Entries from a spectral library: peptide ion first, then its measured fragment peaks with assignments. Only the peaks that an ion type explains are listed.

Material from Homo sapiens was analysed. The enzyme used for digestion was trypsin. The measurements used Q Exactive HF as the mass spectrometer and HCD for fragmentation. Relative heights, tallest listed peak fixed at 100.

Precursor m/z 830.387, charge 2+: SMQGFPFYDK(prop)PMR
```text
120.081/9% immonium F
136.076/14% immonium Y
175.119/15% y1
186.088/8% int. QG
191.085/10% a2
219.080/6% b2
333.155/8% int. QGF
403.213/11% y3
404.161/12% b4
587.335/28% y4
865.432/11% y6
1012.483/8% y7
1109.562/100% y8
1256.610/7% y9
1313.633/18% y10
```
Confidence: very likely, 90%